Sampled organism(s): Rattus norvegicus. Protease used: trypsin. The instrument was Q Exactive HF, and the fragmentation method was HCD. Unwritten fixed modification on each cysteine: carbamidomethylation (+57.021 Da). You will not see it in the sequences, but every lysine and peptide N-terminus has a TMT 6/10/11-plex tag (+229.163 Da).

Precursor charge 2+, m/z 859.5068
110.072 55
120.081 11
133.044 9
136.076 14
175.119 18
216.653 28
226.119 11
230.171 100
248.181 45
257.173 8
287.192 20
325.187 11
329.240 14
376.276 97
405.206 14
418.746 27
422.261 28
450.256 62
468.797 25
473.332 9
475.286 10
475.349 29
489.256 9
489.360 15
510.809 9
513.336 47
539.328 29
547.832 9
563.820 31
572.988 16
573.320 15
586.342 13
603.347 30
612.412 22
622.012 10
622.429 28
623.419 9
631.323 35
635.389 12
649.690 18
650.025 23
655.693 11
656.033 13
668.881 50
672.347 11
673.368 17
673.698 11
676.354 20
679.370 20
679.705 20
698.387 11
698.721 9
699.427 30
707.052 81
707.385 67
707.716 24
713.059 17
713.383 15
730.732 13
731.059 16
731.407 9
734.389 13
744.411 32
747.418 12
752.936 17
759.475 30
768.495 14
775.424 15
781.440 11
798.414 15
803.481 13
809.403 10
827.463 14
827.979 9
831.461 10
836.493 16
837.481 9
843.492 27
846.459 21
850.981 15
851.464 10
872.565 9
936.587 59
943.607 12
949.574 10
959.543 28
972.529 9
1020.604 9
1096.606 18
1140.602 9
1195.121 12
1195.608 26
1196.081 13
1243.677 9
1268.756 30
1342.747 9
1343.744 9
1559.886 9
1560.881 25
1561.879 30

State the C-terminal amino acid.
Lysine (K).

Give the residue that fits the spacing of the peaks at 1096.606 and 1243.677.
The spacing of 147.071 matches phenylalanine (F), whose residue mass is 147.068.

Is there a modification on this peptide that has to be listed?
None.

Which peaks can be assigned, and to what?
y1 +K: 376.276
y2 +V: 475.349
y4 +HF: 759.475
y5 +L: 872.565
y6 +A: 943.607
y9 +PEV: 1268.756
b1 +G: 287.192
b2 +Y: 450.256
b4 +PE: 676.354
b5 +V: 775.424
b6 +A: 846.459
b7 +L: 959.543
b8 +H: 1096.606
b9 +F: 1243.677
b10 +V: 1342.747
a2: 422.261
H immonium: 110.072
F immonium: 120.081
Y immonium: 136.076
intact tag: 230.171
b10 isotope: 1343.744

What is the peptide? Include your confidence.
GYPEVALHFVK
Est. probability: 99%

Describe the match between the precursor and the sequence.
Compared with the calculated m/z (859.5057), the error amounts to +1.3 ppm.

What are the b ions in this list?
b1, b2, b4, b5, b6, b7, b8, b9 and b10.